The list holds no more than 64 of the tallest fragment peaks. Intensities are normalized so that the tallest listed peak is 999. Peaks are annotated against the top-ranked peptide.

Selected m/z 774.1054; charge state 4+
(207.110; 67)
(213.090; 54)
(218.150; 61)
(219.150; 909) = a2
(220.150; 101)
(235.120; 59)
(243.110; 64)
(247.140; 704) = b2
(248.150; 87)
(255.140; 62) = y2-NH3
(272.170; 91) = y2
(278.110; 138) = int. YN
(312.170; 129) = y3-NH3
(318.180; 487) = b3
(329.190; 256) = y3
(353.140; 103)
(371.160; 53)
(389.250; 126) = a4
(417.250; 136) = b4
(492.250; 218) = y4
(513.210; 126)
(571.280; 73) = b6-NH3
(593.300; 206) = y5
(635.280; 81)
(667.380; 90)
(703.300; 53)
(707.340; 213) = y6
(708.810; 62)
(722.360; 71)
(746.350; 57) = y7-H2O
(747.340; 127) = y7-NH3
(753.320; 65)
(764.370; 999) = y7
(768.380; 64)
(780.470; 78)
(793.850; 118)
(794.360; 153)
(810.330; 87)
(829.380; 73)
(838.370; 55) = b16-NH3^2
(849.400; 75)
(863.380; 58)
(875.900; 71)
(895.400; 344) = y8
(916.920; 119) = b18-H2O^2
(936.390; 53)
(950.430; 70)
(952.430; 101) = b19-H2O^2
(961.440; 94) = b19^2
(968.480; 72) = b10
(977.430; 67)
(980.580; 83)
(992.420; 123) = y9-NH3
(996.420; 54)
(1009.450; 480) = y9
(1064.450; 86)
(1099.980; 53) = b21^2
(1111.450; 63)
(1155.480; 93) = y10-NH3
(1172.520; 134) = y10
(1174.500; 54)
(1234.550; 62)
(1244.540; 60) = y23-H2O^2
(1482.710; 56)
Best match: FVAVNGATAHPHYDPDGTAYNMGNTYGPR (probable, 90%)
Mods: none | Precursor error: +2.9 ppm | Explained intensity: 72% | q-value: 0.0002 | Precursor neutral mass: 3092.392 Da | Order not shown by the fragments: F1-V2, N5-H10, P11-A19, P28-R29

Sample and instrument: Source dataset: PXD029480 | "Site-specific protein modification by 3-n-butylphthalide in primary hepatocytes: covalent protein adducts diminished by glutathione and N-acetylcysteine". The sample was obtained from Rattus norvegicus. The study compares the hepatotoxicity of 3-n-butylphthalide and its major metabolites in primary human and rat hepatocytes, and maps covalent protein adducts formed by the reactive metabolite 3-OH-NBP. It also tests whether glutathione or N-acetylcysteine reduces these adducts. The single deposited run appears to be a control sample from rat hepatocytes. Proteolysis: trypsin. Data acquired on Q Exactive HF-X.